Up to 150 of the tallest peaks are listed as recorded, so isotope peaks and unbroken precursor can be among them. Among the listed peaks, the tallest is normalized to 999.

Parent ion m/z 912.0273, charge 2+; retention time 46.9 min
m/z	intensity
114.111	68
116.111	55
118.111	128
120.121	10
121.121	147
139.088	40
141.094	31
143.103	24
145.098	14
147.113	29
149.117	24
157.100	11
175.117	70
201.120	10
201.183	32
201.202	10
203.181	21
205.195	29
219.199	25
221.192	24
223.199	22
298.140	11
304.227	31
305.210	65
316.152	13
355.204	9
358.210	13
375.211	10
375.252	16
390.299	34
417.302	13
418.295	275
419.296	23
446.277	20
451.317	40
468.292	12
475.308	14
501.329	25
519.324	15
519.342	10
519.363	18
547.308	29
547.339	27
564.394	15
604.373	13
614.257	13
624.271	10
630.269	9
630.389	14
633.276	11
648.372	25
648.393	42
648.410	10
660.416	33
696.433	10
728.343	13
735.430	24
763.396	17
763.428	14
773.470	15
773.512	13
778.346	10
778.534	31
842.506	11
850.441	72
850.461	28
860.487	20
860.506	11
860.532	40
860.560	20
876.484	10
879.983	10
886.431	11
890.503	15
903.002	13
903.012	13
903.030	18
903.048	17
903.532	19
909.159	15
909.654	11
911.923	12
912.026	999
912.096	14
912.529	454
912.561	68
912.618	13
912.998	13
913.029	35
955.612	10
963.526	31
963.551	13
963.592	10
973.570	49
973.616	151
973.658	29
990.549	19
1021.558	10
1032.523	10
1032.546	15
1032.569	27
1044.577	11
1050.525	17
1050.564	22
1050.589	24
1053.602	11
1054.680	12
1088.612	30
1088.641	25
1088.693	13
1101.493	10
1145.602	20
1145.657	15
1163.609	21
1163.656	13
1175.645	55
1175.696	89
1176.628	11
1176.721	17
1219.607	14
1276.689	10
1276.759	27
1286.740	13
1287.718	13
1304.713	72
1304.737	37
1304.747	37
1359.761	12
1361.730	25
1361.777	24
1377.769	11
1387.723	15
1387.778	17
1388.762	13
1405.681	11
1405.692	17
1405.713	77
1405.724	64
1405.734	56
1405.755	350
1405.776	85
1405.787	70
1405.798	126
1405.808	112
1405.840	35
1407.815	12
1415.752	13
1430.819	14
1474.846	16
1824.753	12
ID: [+304.2054]-ITESDLSLLTASIR (0.99)
Elemental formula: C72[13C]7H139N20[15N]O27
Mass error: +2.5 ppm
Bonds covered: 11 of 13
Protein: Calponin-homology (CH) domain-containing protein (FLNC, A0ABI7X0H7)
Protein positions: 1985-1998
Organism: Felis catus
Observed mass: 1822.040 Da
Labelled peaks: [(175.12, "y1+"), (446.28, "y4+"), (660.42, "y6+"), (860.53, "y8+"), (973.62, "y9+"), (1088.64, "y10+"), (1175.65, "y11+"), (1304.71, "y12+"), (1405.76, "y13+"), (418.30, "b1+"), (519.34, "b2+"), (648.39, "b3+"), (735.43, "b4+"), (850.44, "b5+"), (963.53, "b6+"), (1050.56, "b7+"), (1163.66, "b8+"), (1276.76, "b9+"), (1377.77, "b10+"), (358.21, "y3-NH3+"), (842.51, "y8-H2O+"), (955.61, "y9-H2O+"), (1387.72, "y13-H2O+"), (1388.76, "y13-NH3+"), (501.33, "b2-H2O+"), (630.39, "b3-H2O+"), (1032.55, "b7-H2O+"), (1145.66, "b8-H2O+"), (1359.76, "b10-H2O+"), (1430.82, "b11-H2O+"), (390.30, "a1+"), (903.01, "p-H2O++"), (912.03, "p++"), (298.14, "internal SDL-H2O"), (316.15, "internal SDL"), (114.11, "reporter"), (116.11, "reporter"), (118.11, "reporter"), (120.12, "reporter"), (121.12, "reporter"), (419.30, "b1+ M+1"), (912.53, "p++ M+1")]

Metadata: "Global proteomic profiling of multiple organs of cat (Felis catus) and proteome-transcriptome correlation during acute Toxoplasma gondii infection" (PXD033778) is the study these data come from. Taxon: Felis catus. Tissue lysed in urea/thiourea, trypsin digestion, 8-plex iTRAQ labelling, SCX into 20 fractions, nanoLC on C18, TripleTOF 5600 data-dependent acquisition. Sample conditions: time: 7 days post-infection. The peptides come from proteins digested with trypsin. MS instrument: TripleTOF 5600.